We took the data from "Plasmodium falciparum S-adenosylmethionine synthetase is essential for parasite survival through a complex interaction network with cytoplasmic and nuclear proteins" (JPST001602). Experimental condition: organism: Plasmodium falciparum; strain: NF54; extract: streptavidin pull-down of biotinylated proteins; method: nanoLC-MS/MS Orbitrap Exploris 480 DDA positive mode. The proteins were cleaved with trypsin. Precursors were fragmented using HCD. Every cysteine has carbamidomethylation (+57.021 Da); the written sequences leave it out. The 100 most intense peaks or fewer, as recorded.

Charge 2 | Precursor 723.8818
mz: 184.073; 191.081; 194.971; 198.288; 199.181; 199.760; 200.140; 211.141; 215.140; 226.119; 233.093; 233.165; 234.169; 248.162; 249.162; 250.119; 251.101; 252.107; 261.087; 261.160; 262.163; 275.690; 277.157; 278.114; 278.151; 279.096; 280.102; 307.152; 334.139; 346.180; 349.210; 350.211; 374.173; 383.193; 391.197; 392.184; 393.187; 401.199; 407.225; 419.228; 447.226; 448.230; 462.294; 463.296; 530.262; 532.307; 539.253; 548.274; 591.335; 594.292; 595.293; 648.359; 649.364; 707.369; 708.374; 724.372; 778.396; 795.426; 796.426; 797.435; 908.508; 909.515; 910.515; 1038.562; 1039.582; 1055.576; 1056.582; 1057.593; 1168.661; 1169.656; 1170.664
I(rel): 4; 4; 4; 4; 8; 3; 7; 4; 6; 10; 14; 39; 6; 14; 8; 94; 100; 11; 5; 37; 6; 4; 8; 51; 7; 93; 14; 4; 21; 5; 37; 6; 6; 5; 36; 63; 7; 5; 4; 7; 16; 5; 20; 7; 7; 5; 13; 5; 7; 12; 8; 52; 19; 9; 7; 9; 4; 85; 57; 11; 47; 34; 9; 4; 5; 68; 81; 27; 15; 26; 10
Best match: N[Deamidated]YIFIFGEITTK [fairly high]
Molecular formula: C70H103N13O20; Monoisotopic mass: 1445.7442 Da; Error: +3.3 ppm; Explained intensity: 73%; Bonds covered: 9 of 11; Order not fixed by the main ion series: N1-Y2, T11-K12
Fragment assignments: 215.14 (internal IT), 233.17 (internal IF-CO), 234.17 (internal IF-CO+i), 248.16 (y2), 249.16 (internal YI-CO), 251.10 (a2), 252.11 (a2+i), 261.09 (b2-H2O), 261.16 (internal IF), 262.16 (internal IF+i), 277.16 (internal YI), 279.10 (b2), 280.10 (b2+i), 334.14 (internal FGE), 349.21 (y3), 350.21 (y3+i), 374.17 (b3-H2O), 392.18 (b3), 393.19 (b3+i), 447.23 (internal IFGE), 448.23 (internal IFGE+i), 462.29 (y4), 463.30 (y4+i), 539.25 (b4), 591.34 (y5), 648.36 (y6), 649.36 (y6+i), 778.40 (y7-NH3), 795.43 (y7), 796.43 (y7+i), 797.44 (y7+2i), 908.51 (y8), 909.52 (y8+i), 910.52 (y8+2i), 1038.56 (y9-NH3), 1055.58 (y9), 1056.58 (y9+i), 1057.59 (y9+2i), 1168.66 (y10)